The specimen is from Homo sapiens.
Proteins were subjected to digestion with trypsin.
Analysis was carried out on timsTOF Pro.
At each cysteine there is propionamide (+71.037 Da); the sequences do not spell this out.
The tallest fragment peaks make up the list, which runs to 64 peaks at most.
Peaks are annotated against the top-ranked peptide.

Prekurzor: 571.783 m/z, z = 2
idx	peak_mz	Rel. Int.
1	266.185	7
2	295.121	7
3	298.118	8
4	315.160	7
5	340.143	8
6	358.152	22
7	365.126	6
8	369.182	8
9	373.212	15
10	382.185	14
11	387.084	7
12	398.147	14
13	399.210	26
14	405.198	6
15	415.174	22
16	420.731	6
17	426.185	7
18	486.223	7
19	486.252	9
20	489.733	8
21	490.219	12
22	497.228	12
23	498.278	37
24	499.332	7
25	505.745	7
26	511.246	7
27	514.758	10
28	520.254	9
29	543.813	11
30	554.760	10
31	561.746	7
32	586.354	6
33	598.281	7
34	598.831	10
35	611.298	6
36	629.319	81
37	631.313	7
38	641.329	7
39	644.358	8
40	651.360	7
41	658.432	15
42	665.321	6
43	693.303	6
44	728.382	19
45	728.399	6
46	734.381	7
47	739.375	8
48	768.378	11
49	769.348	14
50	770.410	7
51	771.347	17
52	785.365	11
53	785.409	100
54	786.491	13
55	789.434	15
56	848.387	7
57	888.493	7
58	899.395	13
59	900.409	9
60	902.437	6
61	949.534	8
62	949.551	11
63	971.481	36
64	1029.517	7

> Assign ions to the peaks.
{"315.160": "y5++", "340.143": "b3-H2O", "358.152": "b3", "382.185": "y3-NH3", "398.147": "b4-NH3", "399.210": "y3", "415.174": "b4", "486.252": "y8++", "498.278": "y4", "505.745": "y9-H2O++", "514.758": "y9++", "611.298": "y5-H2O", "629.319": "y5", "728.382": "y6", "768.378": "y7-NH3", "785.409": "y7", "971.481": "y8"}

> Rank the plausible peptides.
NGWGVMVSHR (99%)

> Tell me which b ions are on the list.
b3 and b4.